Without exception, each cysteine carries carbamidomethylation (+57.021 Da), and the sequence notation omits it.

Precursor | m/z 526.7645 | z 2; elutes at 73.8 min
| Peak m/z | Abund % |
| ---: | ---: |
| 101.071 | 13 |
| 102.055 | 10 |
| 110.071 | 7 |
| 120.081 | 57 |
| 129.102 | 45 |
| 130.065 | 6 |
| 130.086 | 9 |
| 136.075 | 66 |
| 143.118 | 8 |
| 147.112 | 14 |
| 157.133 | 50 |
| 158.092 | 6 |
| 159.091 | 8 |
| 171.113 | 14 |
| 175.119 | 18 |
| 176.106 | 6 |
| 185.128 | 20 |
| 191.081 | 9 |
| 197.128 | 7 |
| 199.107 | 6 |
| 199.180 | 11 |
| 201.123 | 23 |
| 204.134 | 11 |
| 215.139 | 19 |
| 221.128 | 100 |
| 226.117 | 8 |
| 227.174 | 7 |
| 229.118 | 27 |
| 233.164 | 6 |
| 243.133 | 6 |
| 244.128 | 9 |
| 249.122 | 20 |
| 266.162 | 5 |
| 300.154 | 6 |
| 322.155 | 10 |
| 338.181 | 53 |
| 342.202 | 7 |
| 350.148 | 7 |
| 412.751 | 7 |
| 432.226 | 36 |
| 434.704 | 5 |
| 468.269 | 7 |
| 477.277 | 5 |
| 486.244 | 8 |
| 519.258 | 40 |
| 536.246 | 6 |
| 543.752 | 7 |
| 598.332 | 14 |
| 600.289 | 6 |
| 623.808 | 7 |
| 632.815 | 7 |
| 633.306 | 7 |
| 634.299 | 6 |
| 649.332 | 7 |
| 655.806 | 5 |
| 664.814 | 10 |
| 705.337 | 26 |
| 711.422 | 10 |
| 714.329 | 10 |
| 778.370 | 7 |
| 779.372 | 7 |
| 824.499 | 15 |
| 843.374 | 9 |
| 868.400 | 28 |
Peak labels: y1 +K 147.112; y2 +G 204.134; y4 +PM 432.226; y5 +S 519.258; y6 +W 705.337; y7 +Y 868.400; y7++ 434.704; b2 +AL 185.128; y1-H2O 129.102; y1-NH3 130.086; a2 157.133; immonium Y 136.075; immonium W 159.091
Interpretation: ALYWSPMGK, 0.99
PTMs: none
Calculated mass: 1051.5161 Da
Share of listed intensity explained: 35%
Backbone bonds with an ion: 6 of 8
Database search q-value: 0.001
Source protein: Eukaryotic translation initiation factor 3 subunit B (AXG93_2646s1190, A0A176W7B0)
Neutral mass: 1051.514 Da
Residues whose order the peaks leave open: A1-L2, P6-M7

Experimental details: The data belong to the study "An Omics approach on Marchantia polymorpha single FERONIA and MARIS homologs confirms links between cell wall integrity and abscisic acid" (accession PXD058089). Sample from Marchantia polymorpha. Sample details: run type: fraction series; material: thallus with rhizoids; pooled conditions: Tak-1, Tak-2, Mpfer-1, Mpmri-1; extract: strong cation exchange fractionation; fraction: SCX fraction 8. Protease for the digest: trypsin. Mass spectrometer Q Exactive Plus, fragmentation HCD.